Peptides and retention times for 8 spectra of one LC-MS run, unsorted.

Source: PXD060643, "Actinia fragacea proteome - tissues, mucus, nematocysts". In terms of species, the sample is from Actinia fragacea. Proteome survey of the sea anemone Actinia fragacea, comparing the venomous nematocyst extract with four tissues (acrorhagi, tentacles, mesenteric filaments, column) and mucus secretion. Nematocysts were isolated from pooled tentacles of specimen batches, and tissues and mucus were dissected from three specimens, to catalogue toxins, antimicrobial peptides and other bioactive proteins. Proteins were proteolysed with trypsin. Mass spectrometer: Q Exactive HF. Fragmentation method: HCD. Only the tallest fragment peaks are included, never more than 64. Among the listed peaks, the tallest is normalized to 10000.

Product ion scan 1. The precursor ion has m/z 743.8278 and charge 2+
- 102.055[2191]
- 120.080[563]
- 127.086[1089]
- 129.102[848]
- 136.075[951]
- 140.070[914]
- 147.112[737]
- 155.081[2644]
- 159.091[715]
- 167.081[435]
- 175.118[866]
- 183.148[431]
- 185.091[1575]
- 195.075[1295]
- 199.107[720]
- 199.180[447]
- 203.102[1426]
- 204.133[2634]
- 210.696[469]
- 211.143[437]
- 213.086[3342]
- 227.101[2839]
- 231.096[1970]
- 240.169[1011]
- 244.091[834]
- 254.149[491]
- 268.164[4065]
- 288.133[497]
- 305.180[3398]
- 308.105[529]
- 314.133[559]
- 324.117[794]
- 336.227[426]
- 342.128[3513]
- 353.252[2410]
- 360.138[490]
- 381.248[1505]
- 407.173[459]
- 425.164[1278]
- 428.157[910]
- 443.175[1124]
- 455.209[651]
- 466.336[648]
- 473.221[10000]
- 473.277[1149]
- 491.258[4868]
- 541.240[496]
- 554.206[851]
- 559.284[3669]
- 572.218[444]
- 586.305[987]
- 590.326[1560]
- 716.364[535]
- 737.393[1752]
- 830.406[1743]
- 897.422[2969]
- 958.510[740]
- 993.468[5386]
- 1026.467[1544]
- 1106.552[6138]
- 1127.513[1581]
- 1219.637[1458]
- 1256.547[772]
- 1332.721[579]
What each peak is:
y1 +K	147.112
y2 +G	204.133
y3 +T	305.180
y4 +W	491.258
y5 +V	590.326
y6 +F	737.393
y7 +C(cam)	897.422
y8 +E	1026.467
y9 +T	1127.513
y10 +E	1256.547
b2 +ET	231.096
b3 +E	360.138
y1-H2O	129.102
b2-H2O	213.086
b3-H2O	342.128
b4-H2O	443.175
b5-H2O	572.218
a1	102.055
a2	203.102
int. C(cam)FV	407.173
imm F	120.080
imm W	159.091
Likeliest peptide: ETETEC(cam)FVWTGK, 0.99
RT (min): 44.6

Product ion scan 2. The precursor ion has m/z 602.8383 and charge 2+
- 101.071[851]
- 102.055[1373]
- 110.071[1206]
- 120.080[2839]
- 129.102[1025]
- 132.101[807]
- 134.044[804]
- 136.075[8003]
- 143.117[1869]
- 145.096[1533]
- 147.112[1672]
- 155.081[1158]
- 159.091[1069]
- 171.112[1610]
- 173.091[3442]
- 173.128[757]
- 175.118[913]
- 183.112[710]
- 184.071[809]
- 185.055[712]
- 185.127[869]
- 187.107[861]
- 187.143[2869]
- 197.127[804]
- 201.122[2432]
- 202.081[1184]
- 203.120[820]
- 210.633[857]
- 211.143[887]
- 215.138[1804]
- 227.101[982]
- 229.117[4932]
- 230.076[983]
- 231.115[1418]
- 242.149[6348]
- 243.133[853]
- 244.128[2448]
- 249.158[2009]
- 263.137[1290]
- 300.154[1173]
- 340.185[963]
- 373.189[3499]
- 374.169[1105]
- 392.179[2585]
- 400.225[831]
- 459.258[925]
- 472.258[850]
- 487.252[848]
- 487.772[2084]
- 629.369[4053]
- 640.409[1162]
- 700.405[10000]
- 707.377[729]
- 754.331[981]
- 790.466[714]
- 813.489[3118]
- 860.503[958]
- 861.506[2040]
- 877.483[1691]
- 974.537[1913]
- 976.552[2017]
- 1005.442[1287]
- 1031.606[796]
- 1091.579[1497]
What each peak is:
y1 +R	175.118
y6	629.369
y7 +A	700.405
y8 +I	813.489
y9 +Y	976.552
y10 +D	1091.579
b2 +LD	229.117
b3 +Y	392.179
b3-H2O	374.169
b4-H2O	487.252
a2	201.122
int. IAG	242.149
imm Y	136.075
Likeliest peptide: LDYIAGNLGLR, 0.99
RT (min): 52.4

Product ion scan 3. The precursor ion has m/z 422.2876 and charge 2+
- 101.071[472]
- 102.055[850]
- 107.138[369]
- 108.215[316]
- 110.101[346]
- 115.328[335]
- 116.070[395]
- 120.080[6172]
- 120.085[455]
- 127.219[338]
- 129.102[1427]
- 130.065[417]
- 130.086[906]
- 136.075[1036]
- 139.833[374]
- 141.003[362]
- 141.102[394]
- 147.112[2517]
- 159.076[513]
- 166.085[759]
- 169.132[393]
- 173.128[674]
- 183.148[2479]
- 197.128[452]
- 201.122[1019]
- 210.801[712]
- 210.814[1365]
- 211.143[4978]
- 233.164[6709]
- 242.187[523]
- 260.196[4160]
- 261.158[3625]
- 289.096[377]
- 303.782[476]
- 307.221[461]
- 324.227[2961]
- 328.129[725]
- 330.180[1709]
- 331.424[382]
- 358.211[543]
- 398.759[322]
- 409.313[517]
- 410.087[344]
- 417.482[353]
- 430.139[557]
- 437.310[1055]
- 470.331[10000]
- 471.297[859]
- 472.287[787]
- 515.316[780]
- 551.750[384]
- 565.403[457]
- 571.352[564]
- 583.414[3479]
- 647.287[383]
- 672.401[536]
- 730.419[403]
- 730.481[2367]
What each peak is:
y1 +K	147.112
y2 +I	260.196
y4 +PI	470.331
y5 +I	583.414
y6 +F	730.481
b2 +IF	261.158
b4 +IP	471.297
y1-H2O	129.102
y1-NH3	130.086
y2-H2O	242.187
a2	233.164
int. IP-CO	183.148
int. IP	211.143
int. IPI	324.227
int. FIP	358.211
int. IPII	437.310
imm F	120.080
Likeliest peptide: IFIPIIK, 0.99
RT (min): 56.2

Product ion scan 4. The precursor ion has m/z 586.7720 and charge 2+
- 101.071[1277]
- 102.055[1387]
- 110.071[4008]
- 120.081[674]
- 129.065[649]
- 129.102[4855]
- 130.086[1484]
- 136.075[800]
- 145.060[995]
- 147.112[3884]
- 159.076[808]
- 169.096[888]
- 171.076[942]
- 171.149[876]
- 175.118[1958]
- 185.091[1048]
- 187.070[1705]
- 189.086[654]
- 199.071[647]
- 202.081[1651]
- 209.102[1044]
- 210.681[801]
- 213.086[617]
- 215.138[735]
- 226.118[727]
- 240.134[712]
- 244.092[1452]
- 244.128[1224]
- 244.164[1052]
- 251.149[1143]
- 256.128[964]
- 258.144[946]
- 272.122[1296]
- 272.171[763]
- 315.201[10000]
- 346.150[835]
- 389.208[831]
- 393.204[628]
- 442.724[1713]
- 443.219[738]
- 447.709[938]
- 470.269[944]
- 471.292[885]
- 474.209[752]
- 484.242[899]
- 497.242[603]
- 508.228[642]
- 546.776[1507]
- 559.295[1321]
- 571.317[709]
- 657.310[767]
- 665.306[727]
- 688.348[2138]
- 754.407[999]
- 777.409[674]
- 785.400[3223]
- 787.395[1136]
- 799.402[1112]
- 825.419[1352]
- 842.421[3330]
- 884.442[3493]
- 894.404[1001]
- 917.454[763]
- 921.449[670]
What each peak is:
y1 +K	147.112
y6	688.348
y7 +P	785.400
y7^2+	393.204
y8 +G	842.421
b2 +SG	145.060
b3 +G	202.081
y1-H2O	129.102
y1-NH3	130.086
imm E	102.055
Likeliest peptide: SGGEGPPSEEVK, 0.99
RT (min): 13.2

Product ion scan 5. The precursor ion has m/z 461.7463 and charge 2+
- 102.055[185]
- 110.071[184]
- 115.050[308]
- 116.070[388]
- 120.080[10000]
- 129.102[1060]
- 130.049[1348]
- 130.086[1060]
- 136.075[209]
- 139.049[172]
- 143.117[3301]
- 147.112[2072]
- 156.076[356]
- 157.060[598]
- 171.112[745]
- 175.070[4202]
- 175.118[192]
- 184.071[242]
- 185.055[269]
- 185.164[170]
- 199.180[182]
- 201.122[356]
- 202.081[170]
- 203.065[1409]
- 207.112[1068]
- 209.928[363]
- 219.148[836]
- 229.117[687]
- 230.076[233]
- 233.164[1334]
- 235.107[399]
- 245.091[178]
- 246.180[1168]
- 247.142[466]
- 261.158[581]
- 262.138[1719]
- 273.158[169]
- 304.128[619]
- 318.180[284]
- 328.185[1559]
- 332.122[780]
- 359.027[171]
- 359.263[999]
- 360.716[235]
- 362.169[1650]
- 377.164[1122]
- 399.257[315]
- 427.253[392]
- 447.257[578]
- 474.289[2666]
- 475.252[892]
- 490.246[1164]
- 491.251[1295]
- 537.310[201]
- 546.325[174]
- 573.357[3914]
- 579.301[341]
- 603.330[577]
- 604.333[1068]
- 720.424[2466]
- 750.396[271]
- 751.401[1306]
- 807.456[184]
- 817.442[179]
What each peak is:
y1 +K	147.112
y2 +V	246.180
y3 +L	359.263
y4 +D	474.289
y5 +V	573.357
y6 +F	720.424
y6^2+	360.716
y7 +S	807.456
b2 +DS	203.065
y1-H2O	129.102
y1-NH3	130.086
b2-H2O	185.055
b3-H2O	332.122
a2	175.070
int. DL-CO	201.122
int. SF-CO	207.112
int. FV-CO	219.148
int. DL	229.117
int. SF	235.107
int. FV	247.142
int. VDL	328.185
int. FVD	362.169
int. VDLV	427.253
int. FVDL	475.252
imm F	120.080
Likeliest peptide: DSFVDLVK, 0.99
RT (min): 50.6

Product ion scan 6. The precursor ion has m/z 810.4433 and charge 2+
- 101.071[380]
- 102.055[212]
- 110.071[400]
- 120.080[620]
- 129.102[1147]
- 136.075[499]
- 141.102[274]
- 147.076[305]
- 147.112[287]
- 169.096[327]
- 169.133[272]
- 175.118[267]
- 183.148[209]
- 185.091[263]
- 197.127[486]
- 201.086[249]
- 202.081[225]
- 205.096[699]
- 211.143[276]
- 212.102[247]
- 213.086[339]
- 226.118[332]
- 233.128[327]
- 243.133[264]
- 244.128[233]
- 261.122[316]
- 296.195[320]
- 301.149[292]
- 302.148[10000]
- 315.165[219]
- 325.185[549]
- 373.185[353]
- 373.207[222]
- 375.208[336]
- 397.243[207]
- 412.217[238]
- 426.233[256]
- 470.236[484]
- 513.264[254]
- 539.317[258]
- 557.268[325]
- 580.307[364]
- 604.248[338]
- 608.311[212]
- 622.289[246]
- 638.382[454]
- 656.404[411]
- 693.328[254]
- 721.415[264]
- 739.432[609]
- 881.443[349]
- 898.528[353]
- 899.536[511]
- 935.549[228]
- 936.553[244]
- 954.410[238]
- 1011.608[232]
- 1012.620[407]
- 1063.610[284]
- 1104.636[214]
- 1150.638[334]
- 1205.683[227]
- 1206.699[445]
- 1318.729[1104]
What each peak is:
y1 +W	205.096
y2 +P	302.148
y3 +A	373.185
y4 +P	470.236
y5 +S	557.268
y8 +PVQ	881.443
b5	539.317
b6 +V	638.382
b7 +T	739.432
b9 +PV	935.549
b10 +Q	1063.610
b11 +S	1150.638
b13 +PA	1318.729
b3-H2O	325.185
b7-H2O	721.415
int. PA-CO	141.102
int. PA	169.096
int. PV-CO	169.133
int. SP	185.091
int. PV	197.127
int. DK	244.128
int. PVV	296.195
int. VQS	315.165
int. PVVT	397.243
int. PVQS	412.217
int. TPVQ	426.233
int. PVQSPA	580.307
imm Q	101.071
b9 13C	936.553
Likeliest peptide: VDKPVVTPVQSPAPW, 0.99
RT (min): 51.9

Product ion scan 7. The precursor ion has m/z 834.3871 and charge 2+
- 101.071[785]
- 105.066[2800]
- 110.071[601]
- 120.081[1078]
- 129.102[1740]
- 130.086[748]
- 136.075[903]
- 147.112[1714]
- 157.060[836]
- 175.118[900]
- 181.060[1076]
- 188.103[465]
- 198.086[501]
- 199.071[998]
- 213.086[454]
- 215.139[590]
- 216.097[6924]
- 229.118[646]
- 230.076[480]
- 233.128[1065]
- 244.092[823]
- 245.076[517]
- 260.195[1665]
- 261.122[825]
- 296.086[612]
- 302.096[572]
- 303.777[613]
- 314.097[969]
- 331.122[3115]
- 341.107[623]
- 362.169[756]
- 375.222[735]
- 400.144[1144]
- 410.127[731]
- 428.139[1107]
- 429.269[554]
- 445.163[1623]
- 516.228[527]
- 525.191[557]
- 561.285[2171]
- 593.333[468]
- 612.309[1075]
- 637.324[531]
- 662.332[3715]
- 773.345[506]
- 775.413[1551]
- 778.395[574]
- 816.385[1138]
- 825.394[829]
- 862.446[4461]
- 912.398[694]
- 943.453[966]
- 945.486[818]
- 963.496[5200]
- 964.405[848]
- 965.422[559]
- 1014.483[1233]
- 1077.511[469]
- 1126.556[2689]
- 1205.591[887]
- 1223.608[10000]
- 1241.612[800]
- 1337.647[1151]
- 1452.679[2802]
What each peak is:
y1 +K	147.112
y2 +I	260.195
y3 +D	375.222
y5 +GE	561.285
y6 +T	662.332
y7 +L	775.413
y8 +S	862.446
y9 +T	963.496
y10 +Y	1126.556
y11 +P	1223.608
y11^2+	612.309
y12 +N	1337.647
y13 +D	1452.679
b2 +SQ	216.097
b3 +D	331.122
b4 +N	445.163
y1-H2O	129.102
y1-NH3	130.086
y9-H2O	945.486
y11-H2O	1205.591
b2-H2O	198.086
b2-NH3	199.071
b3-NH3	314.097
b4-NH3	428.139
b5-NH3	525.191
a2	188.103
int. LT	215.139
int. DI	229.118
int. DN	230.076
int. PY-CO	233.128
int. QD	244.092
int. ED	245.076
int. PY	261.122
int. GED	302.096
int. PYT	362.169
imm Q	101.071
imm Y	136.075
Likeliest peptide: SQDNPYTSLTGEDIK, 0.99
RT (min): 42.6

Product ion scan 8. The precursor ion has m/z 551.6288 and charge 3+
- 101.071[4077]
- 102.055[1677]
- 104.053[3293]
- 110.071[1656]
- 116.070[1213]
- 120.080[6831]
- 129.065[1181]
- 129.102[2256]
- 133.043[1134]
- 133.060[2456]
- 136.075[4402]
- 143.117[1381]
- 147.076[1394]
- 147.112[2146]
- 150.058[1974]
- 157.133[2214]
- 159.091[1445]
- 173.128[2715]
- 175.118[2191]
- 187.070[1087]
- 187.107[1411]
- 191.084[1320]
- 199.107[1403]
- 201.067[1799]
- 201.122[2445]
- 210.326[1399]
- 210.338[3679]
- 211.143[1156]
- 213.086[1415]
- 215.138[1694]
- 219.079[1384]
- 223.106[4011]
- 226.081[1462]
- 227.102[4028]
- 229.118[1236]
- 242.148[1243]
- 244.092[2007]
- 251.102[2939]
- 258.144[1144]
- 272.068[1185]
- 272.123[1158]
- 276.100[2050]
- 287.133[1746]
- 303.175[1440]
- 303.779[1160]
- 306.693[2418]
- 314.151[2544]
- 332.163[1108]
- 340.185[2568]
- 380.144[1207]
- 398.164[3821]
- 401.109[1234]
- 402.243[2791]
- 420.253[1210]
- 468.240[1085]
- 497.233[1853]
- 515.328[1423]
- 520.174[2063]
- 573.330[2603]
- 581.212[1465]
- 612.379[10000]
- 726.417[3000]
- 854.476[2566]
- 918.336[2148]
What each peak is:
y1 +R	175.118
y2 +Q	303.175
y3 +V	402.243
y4 +L	515.328
y5 +P	612.379
y5^2+	306.693
y6 +N	726.417
y7 +Q	854.476
b2 +MS	219.079
b3 +L	332.163
b2-H2O	201.067
b3-H2O	314.151
a2	191.084
int. LPE	340.185
int. PELQ	468.240
imm Q	101.071
imm E	102.055
imm M	104.053
Likeliest peptide: MSLPELQQNPLVQR, 0.99
RT (min): 58.3